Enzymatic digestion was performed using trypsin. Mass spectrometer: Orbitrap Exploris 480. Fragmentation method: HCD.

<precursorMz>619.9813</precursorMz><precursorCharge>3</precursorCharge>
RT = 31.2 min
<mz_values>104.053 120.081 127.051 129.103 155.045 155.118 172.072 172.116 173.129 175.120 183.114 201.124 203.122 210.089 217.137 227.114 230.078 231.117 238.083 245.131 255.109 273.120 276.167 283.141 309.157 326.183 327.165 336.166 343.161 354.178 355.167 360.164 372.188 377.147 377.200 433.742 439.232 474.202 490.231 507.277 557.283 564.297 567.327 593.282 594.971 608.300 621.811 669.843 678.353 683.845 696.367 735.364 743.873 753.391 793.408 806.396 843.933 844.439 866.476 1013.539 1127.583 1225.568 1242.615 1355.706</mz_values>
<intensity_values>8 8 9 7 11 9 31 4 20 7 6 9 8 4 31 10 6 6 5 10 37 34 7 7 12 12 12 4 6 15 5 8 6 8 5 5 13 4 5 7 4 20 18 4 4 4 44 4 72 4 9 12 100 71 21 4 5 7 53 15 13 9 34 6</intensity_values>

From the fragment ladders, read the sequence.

Precursor m/z = 619.9813, charge = 3+, neutral mass = 1856.922 Da.

y ladder, starting at 19.018 for water plus a proton, read from the C-terminus:
y1 175.120: +156.102 = R
y2 276.167: +101.047 = T
y3 439.232: +163.065 = Y
y4 567.327: +128.095 = K
y5 696.367: +129.040 = E
y6 753.391: +57.024 = G
y7 866.476: +113.085 = L/I
y8 1013.539: +147.063 = F
y9 1127.583: +114.044 = N
y10 1242.615: +115.032 = D
y11 1355.706: +113.091 = L/I
Mass difference, last y ion to MH+: 502.22 = an open gap

b series, read from the N-terminus, beginning at a proton (1.007):
b2 172.072: +171.065 = a gap consistent with G + N
b3 273.120: +101.048 = T
b4 372.188: +99.068 = V

From b 372.188, y 1355.706 and the neutral mass: 131.04 = M

These singly charged ions give only part of the sequence: <gap 171.065>TVMLDNFLGEKYTR. Mass does not tell L from I, so L stands for either.

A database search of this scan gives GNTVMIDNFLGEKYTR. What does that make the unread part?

The gap of 171.065 is GN, calculated 171.064.
Peptide mass: 1856.909 Da (calculated).

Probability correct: 99%
Fragment ions: y12++ at 743.873; y11++ at 678.353; y6 at 753.391; y7 at 866.476; y10++ at 621.811; b3-H2O at 255.109; y10 at 1242.615; b3 at 273.120; b2 at 172.072; int(MI-CO) at 217.137; y13++ at 793.408; y9++ at 564.297; int(TV-CO) at 173.129; y4 at 567.327; b4-H2O at 354.178; y8 at 1013.539; y9 at 1127.583; y3 at 439.232; b2-NH3 at 155.045; int(MI) at 245.131; y5 at 696.367; int(TV) at 201.124; imm(F) at 120.081; int(VM-CO) at 203.122; imm(M) at 104.053; int(DNF) at 377.147; y8++ at 507.277; y2 at 276.167; y1 at 175.120; y14++ 13C at 844.439; int(IDN) at 343.161; int(VM) at 231.117; int(DN) at 230.078; b4 at 372.188; y11 at 1355.706; int(TV-H2O) at 183.114; y14++ at 843.933; y7++ at 433.742; int(IDNF) at 490.231; y6++ at 377.200; y11-NH3++ at 669.843; int(MIDN) at 474.202